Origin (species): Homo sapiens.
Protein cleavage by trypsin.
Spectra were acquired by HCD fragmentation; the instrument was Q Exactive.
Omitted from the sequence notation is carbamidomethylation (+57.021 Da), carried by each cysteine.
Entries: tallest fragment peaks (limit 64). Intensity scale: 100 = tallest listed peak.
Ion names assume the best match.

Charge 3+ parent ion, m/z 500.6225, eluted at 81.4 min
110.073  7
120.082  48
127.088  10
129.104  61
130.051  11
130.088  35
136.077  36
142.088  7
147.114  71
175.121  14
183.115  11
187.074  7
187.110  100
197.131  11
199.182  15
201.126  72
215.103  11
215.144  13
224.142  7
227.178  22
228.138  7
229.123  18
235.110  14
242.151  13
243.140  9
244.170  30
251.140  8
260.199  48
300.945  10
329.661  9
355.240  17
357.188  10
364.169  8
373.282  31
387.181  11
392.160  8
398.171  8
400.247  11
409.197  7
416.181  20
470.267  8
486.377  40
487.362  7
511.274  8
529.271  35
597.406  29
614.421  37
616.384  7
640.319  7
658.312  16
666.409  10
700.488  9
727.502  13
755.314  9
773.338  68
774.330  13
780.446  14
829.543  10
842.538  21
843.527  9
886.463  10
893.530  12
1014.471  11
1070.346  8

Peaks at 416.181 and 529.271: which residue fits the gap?
The interval measures 113.090 and matches leucine or isoleucine (L/I), residue mass 113.084.

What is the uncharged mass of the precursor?
1498.846 Da, which is the difference m/z − 1.00728 multiplied by 3.

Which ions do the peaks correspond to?
147.11 y1 +K; 260.20 y2 +I; 373.28 y3 +L; 486.38 y4 +I; 614.42 y5 +Q; 727.50 y6 +L; 842.54 y7 +D; 416.18 b4; 529.27 b5 +L; 658.31 b6 +E; 329.66 b6^2+; 773.34 b7 +D; 1014.47 b9 +LQ; 129.10 y1-H2O; 130.09 y1-NH3; 597.41 y5-NH3; 398.17 b4-H2O; 755.31 b7-H2O; 355.24 LQI internal; 470.27 DLQI internal

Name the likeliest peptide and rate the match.
DGKDLEDLQILIK [0.99]